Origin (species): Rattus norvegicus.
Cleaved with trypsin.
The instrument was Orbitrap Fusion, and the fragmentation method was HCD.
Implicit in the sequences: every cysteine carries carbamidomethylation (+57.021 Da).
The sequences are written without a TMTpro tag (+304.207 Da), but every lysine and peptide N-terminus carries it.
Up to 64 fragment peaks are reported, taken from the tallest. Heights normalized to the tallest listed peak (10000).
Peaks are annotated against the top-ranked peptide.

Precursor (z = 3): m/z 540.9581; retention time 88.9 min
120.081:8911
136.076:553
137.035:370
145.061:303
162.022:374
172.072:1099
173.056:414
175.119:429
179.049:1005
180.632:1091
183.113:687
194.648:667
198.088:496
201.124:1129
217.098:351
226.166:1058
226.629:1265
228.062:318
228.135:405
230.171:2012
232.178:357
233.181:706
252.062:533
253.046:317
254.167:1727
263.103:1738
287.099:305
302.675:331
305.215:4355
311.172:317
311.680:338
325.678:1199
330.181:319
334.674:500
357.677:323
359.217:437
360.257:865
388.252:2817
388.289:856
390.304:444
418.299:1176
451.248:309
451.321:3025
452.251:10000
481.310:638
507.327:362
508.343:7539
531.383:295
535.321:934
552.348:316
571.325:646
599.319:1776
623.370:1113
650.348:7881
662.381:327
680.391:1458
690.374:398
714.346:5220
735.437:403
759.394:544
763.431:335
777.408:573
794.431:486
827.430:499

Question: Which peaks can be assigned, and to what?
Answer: 451.321: y(1) +K, 226.166: y(1) 2+, 508.343: y(2) +G, 623.370: y(3) +D, 680.391: y(4) +G, 794.431: y(5) +N, 452.251: b(1) +M[+15.9949], 599.319: b(2) +F, 714.346: b(3) +D, 827.430: b(4) +L, 662.381: y(4)-H2O, 777.408: y(5)-NH3, 535.321: b(2)-CH4SO, 650.348: b(3)-CH4SO, 763.431: b(4)-CH4SO, 571.325: a(2), 145.061: int(GD-CO), 172.072: int(NG), 173.056: int(GD), 228.135: int(LN), 263.103: int(FD), 287.099: int(NGD), 120.081: immonium F, 305.215: intact tag

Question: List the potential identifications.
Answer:
#1 M[+15.9949]FDLNGDGK - 99%

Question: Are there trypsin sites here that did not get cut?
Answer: Zero.

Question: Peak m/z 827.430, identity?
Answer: That peak, m/z 827.430, is b(4): the first 4 residues (MFDL), charge 1+.

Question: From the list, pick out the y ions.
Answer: y1, y2, y3, y4 and y5.

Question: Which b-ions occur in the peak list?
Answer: b1, b2, b3 and b4.